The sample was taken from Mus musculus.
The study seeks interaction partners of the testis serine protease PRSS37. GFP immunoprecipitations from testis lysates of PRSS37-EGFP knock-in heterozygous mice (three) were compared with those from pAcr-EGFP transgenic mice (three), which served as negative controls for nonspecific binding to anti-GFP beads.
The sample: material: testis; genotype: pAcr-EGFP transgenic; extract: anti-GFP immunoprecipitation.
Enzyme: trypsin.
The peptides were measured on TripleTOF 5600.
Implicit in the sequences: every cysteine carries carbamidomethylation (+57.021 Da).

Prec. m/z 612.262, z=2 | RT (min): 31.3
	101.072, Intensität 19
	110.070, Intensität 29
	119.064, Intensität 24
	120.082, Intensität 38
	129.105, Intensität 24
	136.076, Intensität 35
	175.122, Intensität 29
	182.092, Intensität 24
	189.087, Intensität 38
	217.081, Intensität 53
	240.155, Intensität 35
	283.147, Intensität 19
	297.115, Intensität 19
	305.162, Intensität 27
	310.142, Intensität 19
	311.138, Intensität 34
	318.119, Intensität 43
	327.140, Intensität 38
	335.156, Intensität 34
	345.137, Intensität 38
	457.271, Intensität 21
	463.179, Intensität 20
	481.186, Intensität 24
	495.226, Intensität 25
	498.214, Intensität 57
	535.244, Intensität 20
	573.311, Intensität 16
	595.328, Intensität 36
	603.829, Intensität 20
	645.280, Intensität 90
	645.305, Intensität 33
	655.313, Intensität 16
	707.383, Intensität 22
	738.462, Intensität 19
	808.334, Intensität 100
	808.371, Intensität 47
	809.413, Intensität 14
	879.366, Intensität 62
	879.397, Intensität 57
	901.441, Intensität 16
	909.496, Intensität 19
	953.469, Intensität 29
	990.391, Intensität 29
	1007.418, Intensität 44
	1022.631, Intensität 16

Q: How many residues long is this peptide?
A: Number of residues: 9.

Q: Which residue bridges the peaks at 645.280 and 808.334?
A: Spacing 163.054 -> tyrosine (Y), residue mass 163.063.

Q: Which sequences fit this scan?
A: SEQAYFYCR
Probability correct: 0.99

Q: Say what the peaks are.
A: 101.072: imm Q; 120.082: imm F; 136.076: imm Y; 175.122: y1; 189.087: a2; 217.081: b2; 283.147: internal YF-28; 311.138: internal YF; 318.119: y2-17; 335.156: y2; 345.137: b3; 481.186: y3-17; 498.214: y3; 645.280: y4; 808.334: y5; 879.397: y6

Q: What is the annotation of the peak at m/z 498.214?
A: The m/z 498.214 peak is y3, meaning the last 3 residues (YCR), charge 1+.

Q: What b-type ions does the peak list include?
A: b2 and b3.

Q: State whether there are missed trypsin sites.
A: No.

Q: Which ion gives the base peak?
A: m/z 808.334: y5, the last 5 residues (YFYCR), charge 1+.